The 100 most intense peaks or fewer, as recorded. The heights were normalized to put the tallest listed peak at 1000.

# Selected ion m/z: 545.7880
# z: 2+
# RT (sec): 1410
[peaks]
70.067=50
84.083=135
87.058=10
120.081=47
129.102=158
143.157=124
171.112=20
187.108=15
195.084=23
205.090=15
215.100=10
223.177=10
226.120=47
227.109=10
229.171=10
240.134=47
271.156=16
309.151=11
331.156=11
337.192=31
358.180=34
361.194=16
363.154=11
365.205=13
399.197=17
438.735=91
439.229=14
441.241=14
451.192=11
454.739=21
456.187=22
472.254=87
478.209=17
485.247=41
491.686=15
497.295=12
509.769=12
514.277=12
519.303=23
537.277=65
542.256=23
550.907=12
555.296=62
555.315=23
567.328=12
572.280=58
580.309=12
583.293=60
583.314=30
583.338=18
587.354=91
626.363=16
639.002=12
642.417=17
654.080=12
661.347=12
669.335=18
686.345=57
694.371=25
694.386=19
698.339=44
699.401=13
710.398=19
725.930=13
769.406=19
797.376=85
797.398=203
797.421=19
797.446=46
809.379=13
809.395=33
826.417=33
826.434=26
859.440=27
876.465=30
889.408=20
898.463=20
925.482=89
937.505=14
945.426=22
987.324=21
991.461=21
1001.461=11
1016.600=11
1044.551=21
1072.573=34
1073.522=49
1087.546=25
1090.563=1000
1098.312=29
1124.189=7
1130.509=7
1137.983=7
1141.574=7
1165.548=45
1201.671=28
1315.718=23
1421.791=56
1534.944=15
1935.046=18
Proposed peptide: VDNRSPQKF, probability 99%
Molecular formula: C47H75N15O15
Calculated mass: 1089.5567 Da
Precursor mass error: +4.3 ppm
Share of listed intensity explained: 43%
Backbone bonds with an ion: 6 of 8
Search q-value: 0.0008
From protein: ORC ubiquitin ligase 1 (OBI1, Q5W0B1)
Precursor neutral mass: 1089.561 Da
Residues whose order the peaks leave open: V1-D2, N3-R4
Marked peaks:
1090.563: prec
797.398: b7
438.735: y7++
925.482: b8
537.277: prec-NH3++
572.280: b5
70.067: P immonium
120.081: F immonium
485.247: b4
876.465: y7
859.440: y7-NH3
454.739: b8-NH3++
669.335: b6
399.197: b7++
187.108: a2
215.100: b2

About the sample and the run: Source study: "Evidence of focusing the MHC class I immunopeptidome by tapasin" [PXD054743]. Sample origin: Homo sapiens. Sample details: strain: LCL 721.220; material: B-lymphoblast cell line; genotype: HLA-B*44:02 with tapasin; extract: MHC class I immunoaffinity purified peptides, acid eluted; fraction: 7. The peptides were not produced by a protease digestion step. Which instrument? TripleTOF 5600.